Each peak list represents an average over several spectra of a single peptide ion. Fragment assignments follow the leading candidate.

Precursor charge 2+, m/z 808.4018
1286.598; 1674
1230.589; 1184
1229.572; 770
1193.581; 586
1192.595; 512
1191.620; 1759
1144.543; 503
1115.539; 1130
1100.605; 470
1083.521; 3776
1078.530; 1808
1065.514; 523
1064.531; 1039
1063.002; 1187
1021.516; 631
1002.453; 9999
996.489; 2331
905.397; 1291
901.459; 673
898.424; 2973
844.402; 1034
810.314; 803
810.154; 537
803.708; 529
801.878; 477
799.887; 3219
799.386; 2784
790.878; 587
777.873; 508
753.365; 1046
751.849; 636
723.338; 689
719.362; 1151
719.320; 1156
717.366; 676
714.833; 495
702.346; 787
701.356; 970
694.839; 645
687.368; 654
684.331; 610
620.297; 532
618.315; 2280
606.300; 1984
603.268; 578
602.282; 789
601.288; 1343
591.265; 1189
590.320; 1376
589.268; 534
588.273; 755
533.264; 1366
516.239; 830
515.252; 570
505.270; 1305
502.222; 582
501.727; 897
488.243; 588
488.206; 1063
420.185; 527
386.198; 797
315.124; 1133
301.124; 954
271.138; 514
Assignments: b4 = 386.20, GTNF internal = 420.19, a5 = 505.27, b5-H2O = 515.25, b5-NH3 = 516.24, b5 = 533.26, b6-H2O = 602.28, b6-NH3 = 603.27, y6 = 606.30, b6 = 620.30, b7-H2O = 701.36, b7 = 719.36, y14++ = 723.34, y15++ = 751.85, y7 = 753.37, parent-H2O++ = 799.39, parent-H2O++ M+1 = 799.89, y10 = 996.49, y11-H2O = 1065.51, y11 = 1083.52, y12 = 1230.59
Sequences that fit:
1. IGTNFSVSGFGSSLDK (confident, 99%)
Mods: none
Calculated mass: 1614.7890 Da
Share of listed intensity explained: 36%
Residues the ladder does not order: T3-N4, S8-G9, G11-K16

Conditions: The sample originates from Zea mays. Fragmentation technique: CID.